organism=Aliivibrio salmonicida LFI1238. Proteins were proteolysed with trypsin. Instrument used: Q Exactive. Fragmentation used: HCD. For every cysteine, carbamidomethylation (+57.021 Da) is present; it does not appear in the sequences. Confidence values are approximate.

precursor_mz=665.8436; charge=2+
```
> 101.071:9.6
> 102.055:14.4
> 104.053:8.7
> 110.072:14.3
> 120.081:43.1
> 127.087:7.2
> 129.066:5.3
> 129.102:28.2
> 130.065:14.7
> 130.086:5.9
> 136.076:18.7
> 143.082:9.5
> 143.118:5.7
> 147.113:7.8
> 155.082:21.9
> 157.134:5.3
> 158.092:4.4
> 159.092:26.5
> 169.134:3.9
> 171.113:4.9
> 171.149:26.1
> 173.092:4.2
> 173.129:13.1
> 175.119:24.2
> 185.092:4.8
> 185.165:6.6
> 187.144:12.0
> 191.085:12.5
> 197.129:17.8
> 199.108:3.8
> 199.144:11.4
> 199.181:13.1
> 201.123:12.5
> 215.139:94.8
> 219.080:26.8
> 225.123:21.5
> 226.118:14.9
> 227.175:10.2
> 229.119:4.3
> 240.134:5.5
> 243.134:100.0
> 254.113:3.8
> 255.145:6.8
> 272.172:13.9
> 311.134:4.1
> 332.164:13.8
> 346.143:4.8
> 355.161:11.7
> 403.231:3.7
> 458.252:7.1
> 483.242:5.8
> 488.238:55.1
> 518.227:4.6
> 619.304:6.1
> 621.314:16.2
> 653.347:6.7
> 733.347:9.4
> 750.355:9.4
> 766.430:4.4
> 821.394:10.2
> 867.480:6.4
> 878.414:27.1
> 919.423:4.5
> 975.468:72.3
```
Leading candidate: ELIPGAEYWPR [0.99]
PTMs: none; Precursor mass error: +0.7 ppm; Intensity explained: 62%; Protein match: Phosphoribosylformylglycinamidine synthase (purL, B6EH08); Protein positions: 1160-1170; Observed mass: 1329.673 Da
Peak annotations:
```
> 101.071:9.6 (internal GA-CO)
> 102.055:14.4 (a1)
> 104.053:8.7 (?)
> 110.072:14.3 (?)
> 120.081:43.1 (?)
> 127.087:7.2 (internal PG-CO)
> 129.066:5.3 (internal GA)
> 129.102:28.2 (?)
> 130.065:14.7 (?)
> 130.086:5.9 (?)
> 136.076:18.7 (immonium Y)
> 143.082:9.5 (?)
> 143.118:5.7 (?)
> 147.113:7.8 (?)
> 155.082:21.9 (internal PG)
> 157.134:5.3 (?)
> 158.092:4.4 (y1-NH3)
> 159.092:26.5 (immonium W)
> 169.134:3.9 (?)
> 171.113:4.9 (?)
> 171.149:26.1 (?)
> 173.092:4.2 (?)
> 173.129:13.1 (?)
> 175.119:24.2 (y1)
> 185.092:4.8 (?)
> 185.165:6.6 (?)
> 187.144:12.0 (?)
> 191.085:12.5 (?)
> 197.129:17.8 (?)
> 199.108:3.8 (?)
> 199.144:11.4 (?)
> 199.181:13.1 (internal LI-CO)
> 201.123:12.5 (?)
> 215.139:94.8 (a2)
> 219.080:26.8 (?)
> 225.123:21.5 (b2-H2O)
> 226.118:14.9 (internal PGA)
> 227.175:10.2 (internal LI)
> 229.119:4.3 (?)
> 240.134:5.5 (?)
> 243.134:100.0 (b2)
> 254.113:3.8 (?)
> 255.145:6.8 (y2-NH3)
> 272.172:13.9 (y2)
> 311.134:4.1 (?)
> 332.164:13.8 (?)
> 346.143:4.8 (?)
> 355.161:11.7 (internal PGAE)
> 403.231:3.7 (?)
> 458.252:7.1 (y3)
> 483.242:5.8 (?)
> 488.238:55.1 (y8++)
> 518.227:4.6 (internal PGAEY)
> 619.304:6.1 (?)
> 621.314:16.2 (y4)
> 653.347:6.7 (?)
> 733.347:9.4 (?)
> 750.355:9.4 (y5)
> 766.430:4.4 (?)
> 821.394:10.2 (y6)
> 867.480:6.4 (?)
> 878.414:27.1 (y7)
> 919.423:4.5 (?)
> 975.468:72.3 (y8)
```
Probably mixed in: SMIIPTM(ox)INLTIAVHNGR, 3+, precursor 666.36. Ions: b2 (219.080) | b3 (332.164) | y4 (483.242) | y6 (653.347) | y7 (766.430) | y8 (867.480)